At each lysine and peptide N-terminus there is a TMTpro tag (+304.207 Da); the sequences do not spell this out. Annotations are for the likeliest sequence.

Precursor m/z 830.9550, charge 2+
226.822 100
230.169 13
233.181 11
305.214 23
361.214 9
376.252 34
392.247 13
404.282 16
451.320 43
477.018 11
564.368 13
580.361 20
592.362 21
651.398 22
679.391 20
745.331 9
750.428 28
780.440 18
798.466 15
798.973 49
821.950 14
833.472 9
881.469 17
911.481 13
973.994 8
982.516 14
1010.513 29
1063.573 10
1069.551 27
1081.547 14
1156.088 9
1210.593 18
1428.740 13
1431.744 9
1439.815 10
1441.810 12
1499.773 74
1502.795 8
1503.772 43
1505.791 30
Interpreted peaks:
305.214 tag ion
392.247 b1
451.320 y1
564.368 a3
580.361 y2
592.362 b3
651.398 y3
679.391 b4
750.428 b5
780.440 y4
821.950 prec-H2O++
881.469 b6
911.481 y5
982.516 y6
1010.513 b7
1069.551 y7
1081.547 b8
1210.593 b9
Proposed peptide: SSLSAMEAEK [high, 99%]
Theoretical neutral mass: 1659.8999 Da
Matched intensity: 42%
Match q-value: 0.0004

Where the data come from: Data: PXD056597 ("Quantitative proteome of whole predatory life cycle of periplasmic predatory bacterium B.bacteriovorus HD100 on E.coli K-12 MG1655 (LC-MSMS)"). The sample comes from Bdellovibrio bacteriovorus HD100. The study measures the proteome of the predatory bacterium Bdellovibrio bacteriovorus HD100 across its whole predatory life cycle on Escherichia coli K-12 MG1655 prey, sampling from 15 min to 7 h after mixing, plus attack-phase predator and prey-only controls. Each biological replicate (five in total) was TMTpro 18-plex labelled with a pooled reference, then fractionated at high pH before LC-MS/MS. Proteins were digested with trypsin. The measurements were made on Orbitrap Fusion Lumos.